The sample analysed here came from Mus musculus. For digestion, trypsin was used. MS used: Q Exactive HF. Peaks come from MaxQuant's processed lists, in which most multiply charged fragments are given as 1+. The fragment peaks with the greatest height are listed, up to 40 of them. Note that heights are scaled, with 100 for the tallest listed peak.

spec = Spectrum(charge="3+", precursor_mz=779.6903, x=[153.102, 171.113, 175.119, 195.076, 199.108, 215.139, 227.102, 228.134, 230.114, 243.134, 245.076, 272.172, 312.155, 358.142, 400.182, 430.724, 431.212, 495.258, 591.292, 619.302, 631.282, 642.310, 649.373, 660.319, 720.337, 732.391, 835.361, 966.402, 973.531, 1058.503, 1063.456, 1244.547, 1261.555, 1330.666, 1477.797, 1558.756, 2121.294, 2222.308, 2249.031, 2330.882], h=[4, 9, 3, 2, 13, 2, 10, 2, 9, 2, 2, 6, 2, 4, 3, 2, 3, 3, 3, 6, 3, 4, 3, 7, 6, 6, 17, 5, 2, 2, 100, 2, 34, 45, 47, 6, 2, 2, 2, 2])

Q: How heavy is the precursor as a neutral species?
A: 2336.049 Da, found by subtracting 1.00728 from the m/z and multiplying the difference by 3.

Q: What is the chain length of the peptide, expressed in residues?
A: Residues: 21.

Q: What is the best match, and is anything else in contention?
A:
1. TQSTIEISSEPTPMDEMSTPR [firm]

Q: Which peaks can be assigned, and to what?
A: 175.12 y1, 272.17 y2, 591.29 y5, 720.34 y6, 835.36 y7, 966.40 y8, 1063.46 y9, 1261.56 y11, 631.28 y11(2+), 230.11 b2, 660.32 b6, 400.18 b4-H2O, 642.31 b6-H2O, 1058.50 b10-H2O, 171.11 int(PT-CO), 199.11 int(PT), 215.14 int(TI), 227.10 int(EP), 243.13 int(IE), 245.08 int(DE), 431.21 int(STIE)

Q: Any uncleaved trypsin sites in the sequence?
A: Missed sites: 0.

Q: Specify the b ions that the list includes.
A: b2 and b6.